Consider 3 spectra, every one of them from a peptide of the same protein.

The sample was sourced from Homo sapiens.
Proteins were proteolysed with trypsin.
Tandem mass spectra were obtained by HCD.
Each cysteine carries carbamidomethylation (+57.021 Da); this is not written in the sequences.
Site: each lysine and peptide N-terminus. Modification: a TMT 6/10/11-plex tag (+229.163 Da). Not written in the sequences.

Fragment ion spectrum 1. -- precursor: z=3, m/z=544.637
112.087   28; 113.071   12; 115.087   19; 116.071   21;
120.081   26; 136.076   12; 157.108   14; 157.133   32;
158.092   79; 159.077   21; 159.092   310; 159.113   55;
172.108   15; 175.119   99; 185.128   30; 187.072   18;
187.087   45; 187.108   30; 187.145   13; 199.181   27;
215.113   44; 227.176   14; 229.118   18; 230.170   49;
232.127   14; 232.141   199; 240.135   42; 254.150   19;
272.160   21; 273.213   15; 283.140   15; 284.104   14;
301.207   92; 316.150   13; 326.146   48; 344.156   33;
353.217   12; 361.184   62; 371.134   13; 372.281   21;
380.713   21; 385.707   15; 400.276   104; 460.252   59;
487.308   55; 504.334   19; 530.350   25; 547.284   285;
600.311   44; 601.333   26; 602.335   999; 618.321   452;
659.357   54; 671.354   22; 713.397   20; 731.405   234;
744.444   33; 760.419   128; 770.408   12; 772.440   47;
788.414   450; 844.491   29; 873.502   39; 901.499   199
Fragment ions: {"175.119": "y1", "232.141": "y2", "361.184": "y3", "460.252": "y4", "547.284": "y5", "618.321": "y6", "731.405": "y7", "844.491": "y8", "301.207": "b1", "400.276": "b2", "487.308": "b3", "602.335": "b4", "788.414": "b5", "901.499": "b6", "157.108": "y1-H2O", "158.092": "y1-NH3", "215.113": "y2-NH3", "344.156": "y3-NH3", "600.311": "y6-H2O", "713.397": "y7-H2O", "770.408": "b5-H2O", "273.213": "a1", "372.281": "a2", "760.419": "a5", "873.502": "a6", "157.133": "internal IA-CO", "159.077": "internal AS", "159.113": "internal VS-CO", "185.128": "internal IA", "187.072": "internal EG", "187.108": "internal VS", "199.181": "internal LI-CO", "227.176": "internal LI", "229.118": "internal VE", "254.150": "internal IAS-H2O", "272.160": "internal IAS", "316.150": "internal SVE", "112.087": "R-NH3 immonium", "159.092": "W immonium", "230.170": "cleaved tag"}
Best match: AVSDWLIASVEGR
How sure: high, 99%

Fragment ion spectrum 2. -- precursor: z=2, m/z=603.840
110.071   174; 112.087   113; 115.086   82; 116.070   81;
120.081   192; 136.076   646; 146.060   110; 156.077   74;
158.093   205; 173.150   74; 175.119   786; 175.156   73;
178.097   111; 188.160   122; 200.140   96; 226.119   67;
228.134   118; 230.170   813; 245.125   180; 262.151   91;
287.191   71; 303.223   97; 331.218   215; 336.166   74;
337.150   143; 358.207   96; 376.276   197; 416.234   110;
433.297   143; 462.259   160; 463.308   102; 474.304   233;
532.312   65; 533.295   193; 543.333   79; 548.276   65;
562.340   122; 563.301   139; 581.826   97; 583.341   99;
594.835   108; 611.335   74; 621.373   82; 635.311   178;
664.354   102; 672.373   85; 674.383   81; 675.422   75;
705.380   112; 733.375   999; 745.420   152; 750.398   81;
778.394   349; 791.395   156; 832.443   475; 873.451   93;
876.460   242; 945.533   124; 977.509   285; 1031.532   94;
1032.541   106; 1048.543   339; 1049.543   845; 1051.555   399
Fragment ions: {"175.119": "y1", "262.151": "y2", "474.304": "y4", "674.383": "y6", "745.420": "y7", "876.460": "y8", "331.218": "b1", "462.259": "b2", "533.295": "b3", "733.375": "b5", "832.443": "b6", "945.533": "b7", "158.093": "y1-NH3", "245.125": "y2-NH3", "358.207": "y3-NH3", "303.223": "a1", "705.380": "a5", "594.835": "p-H2O++", "112.087": "R-NH3 immonium", "230.170": "cleaved tag"}
Best match: TMAAEVLSR
How sure: high, 99%

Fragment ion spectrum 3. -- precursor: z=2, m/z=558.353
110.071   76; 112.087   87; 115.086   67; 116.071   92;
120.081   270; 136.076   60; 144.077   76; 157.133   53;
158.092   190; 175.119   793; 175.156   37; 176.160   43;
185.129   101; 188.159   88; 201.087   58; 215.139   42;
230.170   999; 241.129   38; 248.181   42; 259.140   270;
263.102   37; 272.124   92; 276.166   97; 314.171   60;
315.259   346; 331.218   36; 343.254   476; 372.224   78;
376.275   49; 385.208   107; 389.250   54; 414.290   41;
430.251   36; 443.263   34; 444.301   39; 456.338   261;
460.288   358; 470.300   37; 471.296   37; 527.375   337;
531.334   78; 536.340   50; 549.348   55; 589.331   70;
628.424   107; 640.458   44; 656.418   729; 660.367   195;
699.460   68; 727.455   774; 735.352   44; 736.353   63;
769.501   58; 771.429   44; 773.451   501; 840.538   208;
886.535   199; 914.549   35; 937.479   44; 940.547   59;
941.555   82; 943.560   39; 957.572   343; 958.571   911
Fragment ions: {"175.119": "y1", "276.166": "y2", "389.250": "y3", "460.288": "y4", "589.331": "y5", "660.367": "y6", "773.451": "y7", "343.254": "b1", "456.338": "b2", "527.375": "b3", "656.418": "b4", "727.455": "b5", "840.538": "b6", "158.092": "y1-NH3", "259.140": "y2-NH3", "372.224": "y3-NH3", "443.263": "y4-NH3", "315.259": "a1", "628.424": "a4", "699.460": "a5", "549.348": "p-H2O++", "157.133": "internal IA-CO", "185.129": "internal IA", "201.087": "internal AE", "215.139": "internal LT", "272.124": "internal AEA", "314.171": "internal IAE", "385.208": "internal IAEA", "112.087": "R-NH3 immonium", "230.170": "cleaved tag"}
Best match: IIAEALTR
How sure: high, 99%

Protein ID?
BOS complex subunit NCLN (NCLN, Q969V3).

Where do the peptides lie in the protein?
TMAAEVLSR (74-82), AVSDWLIASVEGR (195-207), IIAEALTR (417-424).

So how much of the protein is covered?
30 of 563 residues; coverage 5%.